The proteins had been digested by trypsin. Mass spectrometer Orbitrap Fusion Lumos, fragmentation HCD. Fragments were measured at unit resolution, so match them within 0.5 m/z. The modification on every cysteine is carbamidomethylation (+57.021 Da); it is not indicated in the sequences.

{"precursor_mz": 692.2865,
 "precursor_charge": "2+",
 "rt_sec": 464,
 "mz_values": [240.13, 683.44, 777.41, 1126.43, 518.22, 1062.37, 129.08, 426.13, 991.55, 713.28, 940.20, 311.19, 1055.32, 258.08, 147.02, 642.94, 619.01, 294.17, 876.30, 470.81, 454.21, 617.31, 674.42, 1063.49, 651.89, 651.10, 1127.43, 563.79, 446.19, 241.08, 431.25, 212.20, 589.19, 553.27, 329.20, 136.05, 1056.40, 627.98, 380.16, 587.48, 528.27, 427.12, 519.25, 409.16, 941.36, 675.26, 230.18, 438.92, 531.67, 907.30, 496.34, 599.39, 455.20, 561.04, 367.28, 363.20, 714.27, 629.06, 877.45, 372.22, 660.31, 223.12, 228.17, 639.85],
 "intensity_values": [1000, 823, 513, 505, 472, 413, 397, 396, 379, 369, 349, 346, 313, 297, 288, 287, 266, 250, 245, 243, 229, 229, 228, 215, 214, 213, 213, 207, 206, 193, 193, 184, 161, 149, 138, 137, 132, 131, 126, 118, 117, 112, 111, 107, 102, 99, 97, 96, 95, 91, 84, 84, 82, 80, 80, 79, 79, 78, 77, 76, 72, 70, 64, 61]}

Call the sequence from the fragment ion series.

Charge 2+ and m/z 692.2865 put the neutral mass of the precursor at 1382.558 Da.

The y ions, taken from the C-terminus, build up from water plus a proton (19.018):
y1 147.02: +128.00 = K/Q
y2 294.17: +147.15 = tentatively F, or M(+15.99)
y3 431.25: +137.08 = H
y4 518.22: +86.97 = S
y5 617.31: +99.09 = V
y6 777.41: +160.10 = C(+57.02)
y7 940.20: +162.79 = Y
y8 1055.32: +115.12 = D
y9 1126.43: +71.11 = A
MH+ exceeds the last y ion by 257.14, corresponding to maybe A + W, or C(+57.02) + P, or E + K/Q, or R + T; order not shown

b fragments, read from the N-terminus, starting with one proton (1.007):
b2 258.08: +257.07 = maybe A + W, or C(+57.02) + P, or E + K/Q, or R + T; order not shown
b3 329.20: +71.12 = A

What the steps support is (257.07 Da)ADYCVSH(147.15 Da)(K/Q); they leave the rest open.

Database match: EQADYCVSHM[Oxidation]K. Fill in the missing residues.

The gap of 257.07 is EQ, calculated 257.101.
The gap of 147.15 is M[Oxidation], calculated 147.035.
Total: 1382.559 Da calculated, 1382.558 Da from the precursor.

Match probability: 99%
Marked peaks: 129.08 [y1-H2O], 136.05 [imm Y], 147.02 [y1], 230.18 [a2], 240.13 [b2-H2O], 258.08 [b2], 294.17 [y2], 311.19 [b3-H2O], 329.20 [b3], 426.13 [b4-H2O], 431.25 [y3], 470.81 [y7(2+)], 518.22 [y4], 519.25 [y4 13C], 528.27 [y8(2+)], 563.79 [y9(2+)], 589.19 [b5-H2O], 617.31 [y5], 627.98 [y10(2+)], 683.44 [precursor-H2O(2+)], 777.41 [y6], 940.20 [y7], 941.36 [y7 13C], 1055.32 [y8], 1056.40 [y8 13C], 1126.43 [y9], 1127.43 [y9 13C]